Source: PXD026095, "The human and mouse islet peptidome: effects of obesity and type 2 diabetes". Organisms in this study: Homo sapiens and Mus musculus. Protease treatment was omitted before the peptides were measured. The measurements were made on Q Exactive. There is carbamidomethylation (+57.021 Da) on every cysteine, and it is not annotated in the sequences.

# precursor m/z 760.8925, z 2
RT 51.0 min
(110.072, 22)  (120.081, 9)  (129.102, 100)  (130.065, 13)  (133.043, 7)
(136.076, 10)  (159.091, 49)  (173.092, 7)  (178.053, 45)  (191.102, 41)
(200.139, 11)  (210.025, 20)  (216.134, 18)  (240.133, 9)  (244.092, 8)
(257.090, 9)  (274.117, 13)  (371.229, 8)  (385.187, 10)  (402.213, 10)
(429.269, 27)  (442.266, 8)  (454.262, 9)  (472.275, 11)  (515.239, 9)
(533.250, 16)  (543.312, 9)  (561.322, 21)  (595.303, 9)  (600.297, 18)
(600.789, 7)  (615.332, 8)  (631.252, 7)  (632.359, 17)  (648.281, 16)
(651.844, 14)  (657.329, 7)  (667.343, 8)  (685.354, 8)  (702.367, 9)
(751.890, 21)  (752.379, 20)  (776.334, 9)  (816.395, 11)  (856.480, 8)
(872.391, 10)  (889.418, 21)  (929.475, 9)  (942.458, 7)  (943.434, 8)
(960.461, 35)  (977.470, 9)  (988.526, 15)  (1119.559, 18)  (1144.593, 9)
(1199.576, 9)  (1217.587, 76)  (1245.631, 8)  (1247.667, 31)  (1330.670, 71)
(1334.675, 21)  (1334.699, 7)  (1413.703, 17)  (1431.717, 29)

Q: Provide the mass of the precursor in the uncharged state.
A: From (m/z − 1.00728) × 2 we get 1519.770 Da.

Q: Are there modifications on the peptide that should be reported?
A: The answer is no.

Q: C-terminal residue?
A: That is alanine (A).

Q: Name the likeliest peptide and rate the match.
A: WSKMDQLAKELTA
Confidence: 99%
Alternative assignments: none

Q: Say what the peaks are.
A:
159.09,Imm-W
173.09,y2-18
191.10,y2
200.14,int AK
216.13,int SK
244.09,int DQ
274.12,b2
371.23,int KEL
385.19,b3-17
402.21,b3
442.27,int LAKE
472.28,int KELT
515.24,b4-18
533.25,b4
543.31,y5-18
561.32,y5
600.30,b10-18(2+)
600.79,b10-17(2+)
615.33,y6-17
631.25,b5-17
632.36,y6
648.28,b5
657.33,b11-17(2+)
751.89,precursor-18(2+)
752.38,precursor-17(2+)
776.33,b6
856.48,y8-17
872.39,b7-17
889.42,b7
942.46,b8-18
943.43,b8-17
960.46,b8
988.53,y9
1119.56,y10
1199.58,b10-18
1217.59,b10
1247.67,y11
1330.67,b11
1334.70,y12
1413.70,b12-18
1431.72,b12

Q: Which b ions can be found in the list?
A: b2, b3, b4, b5, b6, b7, b8, b10, b11 and b12.